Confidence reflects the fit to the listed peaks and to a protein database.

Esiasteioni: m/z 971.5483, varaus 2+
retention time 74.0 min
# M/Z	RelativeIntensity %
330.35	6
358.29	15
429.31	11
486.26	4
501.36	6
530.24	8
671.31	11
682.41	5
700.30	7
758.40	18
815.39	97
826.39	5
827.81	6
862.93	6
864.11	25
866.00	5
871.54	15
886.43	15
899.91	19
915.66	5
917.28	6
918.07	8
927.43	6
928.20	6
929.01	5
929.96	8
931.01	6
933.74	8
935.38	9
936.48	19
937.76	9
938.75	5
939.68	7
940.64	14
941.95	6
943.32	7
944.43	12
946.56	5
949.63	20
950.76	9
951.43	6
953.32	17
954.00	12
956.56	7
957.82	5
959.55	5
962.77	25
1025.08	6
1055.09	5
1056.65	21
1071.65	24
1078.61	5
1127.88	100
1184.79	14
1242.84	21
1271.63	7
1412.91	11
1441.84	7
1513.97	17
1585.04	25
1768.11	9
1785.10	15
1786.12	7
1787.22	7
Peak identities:
330.35 a1
358.29 b1
429.31 b2
501.36 y4
530.24 b3
671.31 y6
682.41 b4-18
700.30 b4
758.40 y7
815.39 b5
871.54 y8
886.43 b6
915.66 a7
962.77 p-18^2+
1056.65 y10
1071.65 b8
1127.88 y11
1184.79 b9
1242.84 y12
1271.63 b10
1412.91 y13
1441.84 b12
1513.97 y14
1585.04 y15
1768.11 b15
Peptide candidates:
  (+229.16)-QATK(+42.01)DAGQISGLNVLR, probability 0.99
Mods: a TMT 6/10/11-plex tag on the N-terminus and acetylation on K4
Intensity explained: 60%
Bonds covered: 11 of 15
Species: Homo sapiens
Measured neutral mass: 1941.082 Da
Order not shown by the fragments: G7-Q8, G11-L12, N13-L15

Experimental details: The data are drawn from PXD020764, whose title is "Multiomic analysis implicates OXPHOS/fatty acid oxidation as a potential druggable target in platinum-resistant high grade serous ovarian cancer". Organism of origin: Homo sapiens. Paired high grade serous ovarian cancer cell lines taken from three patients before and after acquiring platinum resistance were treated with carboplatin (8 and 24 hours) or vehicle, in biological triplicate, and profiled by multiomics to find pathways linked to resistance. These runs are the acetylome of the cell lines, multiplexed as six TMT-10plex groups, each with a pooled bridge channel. Cell lysates digested, acetyl-lysine peptides enriched with an antibody, TMT-10plex labelled with a pooled bridge channel, analysed by LC-MS/MS on an Orbitrap Fusion. Recorded for this sample: material: cells; health: high grade serous ovarian cancer; extract: acetyl-lysine peptide enrichment (acetylome); multiplexed conditions: cell line pairs (platinum-sensitive and resistant), carboplatin 8 h, 24 h or vehicle, plus bridge channel. Proteins were digested with trypsin. The instrument in this experiment was Orbitrap Fusion; ions were fragmented by CID. Fragment m/z values are accurate only to about 0.5.